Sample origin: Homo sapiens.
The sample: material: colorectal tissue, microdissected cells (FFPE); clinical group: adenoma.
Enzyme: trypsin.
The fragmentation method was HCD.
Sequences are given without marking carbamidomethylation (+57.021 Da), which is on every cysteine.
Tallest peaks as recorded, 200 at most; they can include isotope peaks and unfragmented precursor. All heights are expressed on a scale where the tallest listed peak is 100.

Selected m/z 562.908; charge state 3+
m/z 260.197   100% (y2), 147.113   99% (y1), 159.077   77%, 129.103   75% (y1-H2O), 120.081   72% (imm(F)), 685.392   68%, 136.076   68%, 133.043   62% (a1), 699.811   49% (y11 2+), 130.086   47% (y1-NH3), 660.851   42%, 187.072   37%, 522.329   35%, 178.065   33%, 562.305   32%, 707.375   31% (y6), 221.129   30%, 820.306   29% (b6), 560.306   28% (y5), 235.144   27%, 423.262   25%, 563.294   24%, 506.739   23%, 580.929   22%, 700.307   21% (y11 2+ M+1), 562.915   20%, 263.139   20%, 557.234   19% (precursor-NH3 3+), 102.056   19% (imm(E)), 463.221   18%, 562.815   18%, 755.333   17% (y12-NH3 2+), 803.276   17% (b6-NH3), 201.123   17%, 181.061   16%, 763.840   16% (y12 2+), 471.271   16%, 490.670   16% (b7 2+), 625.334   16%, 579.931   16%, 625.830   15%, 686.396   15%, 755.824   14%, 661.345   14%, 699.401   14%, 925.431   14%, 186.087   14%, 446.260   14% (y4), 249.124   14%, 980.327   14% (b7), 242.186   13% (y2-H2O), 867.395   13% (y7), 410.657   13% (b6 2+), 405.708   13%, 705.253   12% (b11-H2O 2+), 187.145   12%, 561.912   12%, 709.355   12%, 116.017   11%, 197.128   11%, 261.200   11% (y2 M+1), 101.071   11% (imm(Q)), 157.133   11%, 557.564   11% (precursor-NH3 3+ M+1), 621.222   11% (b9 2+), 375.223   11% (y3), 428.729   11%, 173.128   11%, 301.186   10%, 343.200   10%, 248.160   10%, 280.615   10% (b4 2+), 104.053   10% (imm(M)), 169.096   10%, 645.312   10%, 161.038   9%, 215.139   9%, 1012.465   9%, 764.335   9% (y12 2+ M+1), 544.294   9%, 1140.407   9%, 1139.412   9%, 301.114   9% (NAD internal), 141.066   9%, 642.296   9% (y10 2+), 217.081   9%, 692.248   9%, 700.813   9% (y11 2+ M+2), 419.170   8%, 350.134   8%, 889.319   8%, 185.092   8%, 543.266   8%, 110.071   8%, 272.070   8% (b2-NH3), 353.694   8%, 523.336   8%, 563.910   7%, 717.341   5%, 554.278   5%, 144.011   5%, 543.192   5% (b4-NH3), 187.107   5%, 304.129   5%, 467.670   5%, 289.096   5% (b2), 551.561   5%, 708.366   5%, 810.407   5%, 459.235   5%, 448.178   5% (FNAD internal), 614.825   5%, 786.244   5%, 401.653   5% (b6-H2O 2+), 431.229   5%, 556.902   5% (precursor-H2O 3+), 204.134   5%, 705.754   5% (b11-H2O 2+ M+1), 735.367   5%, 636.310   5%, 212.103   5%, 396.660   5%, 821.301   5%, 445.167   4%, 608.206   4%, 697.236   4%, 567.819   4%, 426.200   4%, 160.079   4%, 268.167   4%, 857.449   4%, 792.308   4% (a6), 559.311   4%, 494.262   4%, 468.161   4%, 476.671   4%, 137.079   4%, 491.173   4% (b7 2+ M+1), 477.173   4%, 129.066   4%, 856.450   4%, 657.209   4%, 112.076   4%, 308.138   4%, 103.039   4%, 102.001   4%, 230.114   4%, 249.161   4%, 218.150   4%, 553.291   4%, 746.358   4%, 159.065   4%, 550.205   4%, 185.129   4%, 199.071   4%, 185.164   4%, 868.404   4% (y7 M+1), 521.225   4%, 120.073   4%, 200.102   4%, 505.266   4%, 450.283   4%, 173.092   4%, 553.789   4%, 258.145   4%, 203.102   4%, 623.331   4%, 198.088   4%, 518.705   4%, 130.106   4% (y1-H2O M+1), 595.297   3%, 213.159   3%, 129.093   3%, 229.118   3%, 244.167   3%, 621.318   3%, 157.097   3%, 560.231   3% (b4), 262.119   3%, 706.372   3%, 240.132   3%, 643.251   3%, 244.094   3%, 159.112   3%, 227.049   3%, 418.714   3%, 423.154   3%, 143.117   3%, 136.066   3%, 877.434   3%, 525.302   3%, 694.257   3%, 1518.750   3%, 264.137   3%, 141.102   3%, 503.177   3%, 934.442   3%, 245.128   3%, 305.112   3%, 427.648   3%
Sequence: CQDRMECFNADLK
Probability: 99%
Not ruled out: n/a
Elemental formula: C67H107N21O24S3 | Calculated mass: 1685.6960 Da | Cleavages seen: 11 of 12 | Source protein: Sorting nexin-30 (SNX30, Q5VWJ9) | Position in protein: 375-387 | Residues whose order the peaks leave open: M5-E6